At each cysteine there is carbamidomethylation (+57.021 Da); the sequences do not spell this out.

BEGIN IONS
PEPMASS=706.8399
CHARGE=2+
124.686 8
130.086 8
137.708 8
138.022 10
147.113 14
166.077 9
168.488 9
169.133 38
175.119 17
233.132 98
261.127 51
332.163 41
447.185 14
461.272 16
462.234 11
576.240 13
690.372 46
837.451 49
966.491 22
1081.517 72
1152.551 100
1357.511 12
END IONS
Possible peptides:
1. M[Oxidation]LADEFGTASNIK, near certain, 99%
PTMs: oxidation on M1 | Formula: C60H97N15O22S | Calculated mass: 1411.6653 Da | Error: -0.1 ppm | Precursor neutral mass: 1411.665 Da | Residues the ladder does not order: M1-L2, G7-A9, S10-I12
Ion assignments: 130.09 y1-NH3; 147.11 y1; 233.13 a2; 261.13 b2; 332.16 b3; 447.19 b4; 461.27 y4; 576.24 b5; 690.37 y7; 837.45 y8; 966.49 y9; 1081.52 y10; 1152.55 y11

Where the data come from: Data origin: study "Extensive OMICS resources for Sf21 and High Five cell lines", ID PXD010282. Species listed for the study: Spodoptera frugiperda and Trichoplusia ni. Sample conditions: strain: High Five; material: cells; extract: tryptic peptides, high pH reversed-phase prefractionated; method: MaxQuant Andromeda peak list, HCD FTMS. Proteins were subjected to digestion with trypsin. Fragment m/z values are singly charged equivalents where a charge could be assigned, and as recorded otherwise.